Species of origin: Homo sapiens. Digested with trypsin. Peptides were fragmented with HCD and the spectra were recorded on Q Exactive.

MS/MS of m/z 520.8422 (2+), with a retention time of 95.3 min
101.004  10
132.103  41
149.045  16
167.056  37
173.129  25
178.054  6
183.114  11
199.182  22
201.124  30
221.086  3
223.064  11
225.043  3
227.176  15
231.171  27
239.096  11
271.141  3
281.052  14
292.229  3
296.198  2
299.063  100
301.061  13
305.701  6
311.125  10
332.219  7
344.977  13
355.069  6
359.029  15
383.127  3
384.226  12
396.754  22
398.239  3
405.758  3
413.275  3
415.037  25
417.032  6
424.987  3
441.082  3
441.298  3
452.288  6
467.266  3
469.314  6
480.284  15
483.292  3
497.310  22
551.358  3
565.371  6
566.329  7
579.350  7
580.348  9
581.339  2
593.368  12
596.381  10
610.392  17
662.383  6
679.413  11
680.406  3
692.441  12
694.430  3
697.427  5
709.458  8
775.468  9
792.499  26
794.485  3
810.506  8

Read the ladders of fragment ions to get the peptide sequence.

The precursor at m/z 520.8422 with charge 2+ has a neutral mass of 1039.670 Da.

y-ion ladder, read starting at the C-terminus, from H2O plus a proton (19.018):
y1 132.103: +113.085 = L/I
y2 231.171: +99.068 = V
y3 332.219: +101.048 = T
Gap from the last y ion to MH+: 708.46 = a gap that this step does not resolve

b series, read from the N-terminus, beginning at a proton (1.007):
b2 227.176: +226.169 = possibly L/I + L/I
b4 398.239: +171.063 = a gap that fits G + N (order open)
b5 497.310: +99.071 = V
b6 610.392: +113.082 = L/I
b7 709.458: +99.066 = V
b8 810.506: +101.048 = T
Subtract the last b ion from the whole peptide (MH+, less water): 212.16 = a gap that fits L/I + V (order open)

That gives [226.169 Da][171.063 Da]VLVTVL; these steps do not settle the rest. Read L as L or I.

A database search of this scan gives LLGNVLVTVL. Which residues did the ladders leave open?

LL accounts for the 226.169 gap (calc. 226.168).
GN accounts for the 171.063 gap (calc. 171.064).
Peptide mass: 1039.664 Da (calculated).

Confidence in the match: 0.99
Fragment ions: 132.103 (y1), 231.171 (y2), 332.219 (y3), 227.176 (b2), 398.239 (b4), 497.310 (b5), 610.392 (b6), 709.458 (b7), 810.506 (b8), 413.275 (y4-H2O), 480.284 (b5-NH3), 593.368 (b6-NH3), 692.441 (b7-NH3), 792.499 (b8-H2O), 199.182 (a2), 469.314 (a5), 271.141 (internal-GNV), 384.226 (internal-LGNV)